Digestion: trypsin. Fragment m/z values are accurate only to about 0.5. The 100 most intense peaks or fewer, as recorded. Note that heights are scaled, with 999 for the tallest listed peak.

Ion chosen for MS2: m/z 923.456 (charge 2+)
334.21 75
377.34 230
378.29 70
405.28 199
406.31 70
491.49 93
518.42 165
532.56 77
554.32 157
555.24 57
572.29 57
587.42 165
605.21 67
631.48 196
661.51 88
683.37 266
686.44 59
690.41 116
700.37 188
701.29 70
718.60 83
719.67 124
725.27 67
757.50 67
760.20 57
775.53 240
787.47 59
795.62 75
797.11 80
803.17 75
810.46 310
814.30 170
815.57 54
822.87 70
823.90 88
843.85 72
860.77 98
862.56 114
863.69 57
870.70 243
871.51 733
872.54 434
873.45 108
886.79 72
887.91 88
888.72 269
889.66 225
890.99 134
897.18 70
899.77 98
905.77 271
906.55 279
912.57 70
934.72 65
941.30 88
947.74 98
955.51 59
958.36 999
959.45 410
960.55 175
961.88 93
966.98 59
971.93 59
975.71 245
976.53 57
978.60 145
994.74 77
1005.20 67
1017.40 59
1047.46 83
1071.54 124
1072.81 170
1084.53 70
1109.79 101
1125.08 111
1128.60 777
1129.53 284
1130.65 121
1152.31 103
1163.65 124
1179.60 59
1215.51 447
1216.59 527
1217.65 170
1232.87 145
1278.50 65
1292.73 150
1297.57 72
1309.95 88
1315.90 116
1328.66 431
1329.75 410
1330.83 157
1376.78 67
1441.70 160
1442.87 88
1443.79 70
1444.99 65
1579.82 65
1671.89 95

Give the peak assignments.
y(4): 554.32
y(5) +E: 683.37
y(6) +M: 814.30
y(7) +G: 871.51
y(8) +S: 958.36
y(9) +I: 1071.54
y(10) +G: 1128.60
y(11) +S: 1215.51
y(12) +L: 1328.66
y(13) +I: 1441.70
y(14)(2+) +Y: 803.17
b(4): 405.28
b(5) +I: 518.42
b(6) +L: 631.48
b(7) +S: 718.60
b(8) +G: 775.53
b(10) +IS: 975.71
b(12) +GM: 1163.65
b(13) +E: 1292.73
b(16) +TYD: 1671.89
b(8)-18: 757.50
b(14)-17: 1376.78
a(4): 377.34
a(7): 690.41
b(4) isotope: 406.31
y(4) isotope: 555.24
y(7) isotope: 872.54
y(8) isotope: 959.45
b(10) isotope: 976.53
y(10) isotope: 1129.53
y(12) isotope: 1329.75
y(13) isotope: 1442.87

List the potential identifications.
ALGYILSGISGMETYDR
Confidence in the match: very high

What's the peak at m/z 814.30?
The ion at m/z 814.30 is y(6), corresponding to the last 6 residues (METYDR), charge 1+.

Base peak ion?
The annotation at m/z 958.36 is y(8), which stands for the last 8 residues (SGMETYDR), charge 1+.

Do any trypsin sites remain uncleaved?
No.

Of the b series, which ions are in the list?
b4, b5, b6, b7, b8, b10, b12, b13 and b16.